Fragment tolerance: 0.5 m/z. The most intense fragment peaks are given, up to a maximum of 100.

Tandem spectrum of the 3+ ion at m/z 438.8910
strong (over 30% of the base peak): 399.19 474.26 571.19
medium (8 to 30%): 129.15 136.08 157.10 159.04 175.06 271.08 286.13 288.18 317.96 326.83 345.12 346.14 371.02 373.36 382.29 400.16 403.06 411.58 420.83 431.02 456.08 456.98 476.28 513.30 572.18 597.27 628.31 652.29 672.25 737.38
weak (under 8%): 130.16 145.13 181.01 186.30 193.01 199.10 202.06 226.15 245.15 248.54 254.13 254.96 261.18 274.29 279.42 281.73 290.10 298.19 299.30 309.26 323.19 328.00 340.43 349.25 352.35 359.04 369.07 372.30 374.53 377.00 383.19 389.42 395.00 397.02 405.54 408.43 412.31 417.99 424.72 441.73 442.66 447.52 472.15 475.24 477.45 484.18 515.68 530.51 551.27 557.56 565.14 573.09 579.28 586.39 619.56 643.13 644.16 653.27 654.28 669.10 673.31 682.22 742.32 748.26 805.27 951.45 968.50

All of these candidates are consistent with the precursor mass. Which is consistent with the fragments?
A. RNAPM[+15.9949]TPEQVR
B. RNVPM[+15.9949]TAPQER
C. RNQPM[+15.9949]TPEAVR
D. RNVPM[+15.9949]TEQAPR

Answer: C

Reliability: 0.99
Assigned peaks: 129.15 a1, 136.08 b2^2, 157.10 y1-18, 175.06 y1, 271.08 b2, 286.13 y5^2, 345.12 y3, 399.19 b3, 400.16 b3 M+1, 474.26 y4, 475.24 y4 M+1, 571.19 y5 or b10^2, 672.25 y6, 673.31 y6 M+1